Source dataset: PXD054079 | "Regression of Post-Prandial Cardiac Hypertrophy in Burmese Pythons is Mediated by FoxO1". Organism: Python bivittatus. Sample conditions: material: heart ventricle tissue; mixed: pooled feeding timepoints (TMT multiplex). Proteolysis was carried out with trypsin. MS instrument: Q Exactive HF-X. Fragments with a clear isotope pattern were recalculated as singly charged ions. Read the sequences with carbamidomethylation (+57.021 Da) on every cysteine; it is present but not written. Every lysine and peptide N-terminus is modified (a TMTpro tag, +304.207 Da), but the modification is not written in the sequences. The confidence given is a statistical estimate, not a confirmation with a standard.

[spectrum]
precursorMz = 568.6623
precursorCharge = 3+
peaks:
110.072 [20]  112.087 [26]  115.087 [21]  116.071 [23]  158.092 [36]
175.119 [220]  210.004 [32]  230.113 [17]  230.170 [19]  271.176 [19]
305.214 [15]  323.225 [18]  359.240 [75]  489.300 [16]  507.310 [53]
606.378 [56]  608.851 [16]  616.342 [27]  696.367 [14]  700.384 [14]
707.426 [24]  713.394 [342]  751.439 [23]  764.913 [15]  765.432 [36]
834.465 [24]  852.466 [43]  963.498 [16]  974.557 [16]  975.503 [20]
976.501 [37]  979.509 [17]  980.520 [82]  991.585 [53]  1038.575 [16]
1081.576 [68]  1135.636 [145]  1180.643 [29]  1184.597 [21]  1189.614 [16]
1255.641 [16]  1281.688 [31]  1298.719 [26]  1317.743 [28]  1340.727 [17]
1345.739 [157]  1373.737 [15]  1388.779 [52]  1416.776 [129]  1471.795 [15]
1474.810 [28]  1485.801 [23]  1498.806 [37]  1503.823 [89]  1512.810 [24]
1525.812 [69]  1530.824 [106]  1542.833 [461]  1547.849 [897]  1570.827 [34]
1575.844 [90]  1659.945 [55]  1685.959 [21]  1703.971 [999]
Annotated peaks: 175.119 [y1 +R] | 359.240 [y3 +AI] | 616.342 [y6 +GAE] | 713.394 [y7 +P] | 1298.719 [y12] | 507.310 [b2 +TT] | 606.378 [b3 +V] | 707.426 [b4 +T] | 991.585 [b6 +QR] | 608.851 [b9(2+) +PGA] | 1345.739 [b10 +E] | 1416.776 [b11 +A] | 765.432 [b12(2+) +I] | 158.092 [y1-17] | 271.176 [y2-17] | 696.367 [y7-17] | 852.466 [y8-17] | 980.520 [y9-17] | 1081.576 [y10-17] | 1180.643 [y11-17] | 1281.688 [y12-17] | 489.300 [b2-18] | 974.557 [b6-17] | 700.384 [b11-17(2+)] | 1317.743 [a10] | 1388.779 [a11] | 1703.971 [precursor] | 112.087 [imm. R-17] | 305.214 [tag ion]
Best match: TTVTQRPGAEAIR 0.99
Modifications: only the fixed ones | Explained intensity: 52% | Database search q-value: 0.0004 | Protein match: Vacuolar protein sorting-associated protein 13A isoform X1 (VPS13A, A0A9F2R6T9) | Location: 518-530 | Measured neutral mass: 1702.965 Da